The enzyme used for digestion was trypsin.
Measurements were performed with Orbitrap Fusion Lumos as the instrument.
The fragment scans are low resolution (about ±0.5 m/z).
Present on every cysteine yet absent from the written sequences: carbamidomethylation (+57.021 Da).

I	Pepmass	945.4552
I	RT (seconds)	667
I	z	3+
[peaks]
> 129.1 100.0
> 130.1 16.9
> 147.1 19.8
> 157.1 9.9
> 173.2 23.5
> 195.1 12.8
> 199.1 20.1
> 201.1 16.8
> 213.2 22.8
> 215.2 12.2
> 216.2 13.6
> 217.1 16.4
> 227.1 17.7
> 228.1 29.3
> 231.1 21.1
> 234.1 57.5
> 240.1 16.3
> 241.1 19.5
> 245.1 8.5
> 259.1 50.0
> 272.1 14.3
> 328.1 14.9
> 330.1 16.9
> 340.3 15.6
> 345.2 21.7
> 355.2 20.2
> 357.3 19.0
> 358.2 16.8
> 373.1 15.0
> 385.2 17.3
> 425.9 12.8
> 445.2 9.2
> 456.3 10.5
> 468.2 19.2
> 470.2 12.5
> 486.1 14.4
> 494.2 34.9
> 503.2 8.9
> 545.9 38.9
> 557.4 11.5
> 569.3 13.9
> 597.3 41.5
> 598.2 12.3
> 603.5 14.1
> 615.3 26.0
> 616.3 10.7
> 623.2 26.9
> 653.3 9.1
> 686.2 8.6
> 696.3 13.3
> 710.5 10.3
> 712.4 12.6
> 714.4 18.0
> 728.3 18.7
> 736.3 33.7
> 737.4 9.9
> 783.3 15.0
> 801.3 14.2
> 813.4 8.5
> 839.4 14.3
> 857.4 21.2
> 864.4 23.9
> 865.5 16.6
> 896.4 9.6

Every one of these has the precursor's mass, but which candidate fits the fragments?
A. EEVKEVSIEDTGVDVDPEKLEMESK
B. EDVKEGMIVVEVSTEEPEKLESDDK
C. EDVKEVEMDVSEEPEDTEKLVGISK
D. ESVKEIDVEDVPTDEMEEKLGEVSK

Result: A, EEVKEVSIEDTGVDVDPEKLEMESK. Ion matches (b and y): 19 for A, 5 for B, 6 for C and 6 for D.

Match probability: 99%
Matched peaks:
  129.1 y1-H2O
  147.1 y1
  217.1 y2-NH3
  231.1 a2
  234.1 y2
  241.1 b2-H2O
  259.1 b2
  330.1 a3
  345.2 y3-H2O
  494.2 y4
  545.9 y9²⁺
  597.3 b5-H2O
  615.3 b5
  616.3 b5 iso1
  623.2 y5
  696.3 b6-H2O
  710.5 y12²⁺
  714.4 b6
  736.3 y6
  737.4 y6 iso1
  801.3 b7
  839.4 y15²⁺
  864.4 y7
  865.5 y7 iso1
  896.4 y16²⁺ or b8-H2O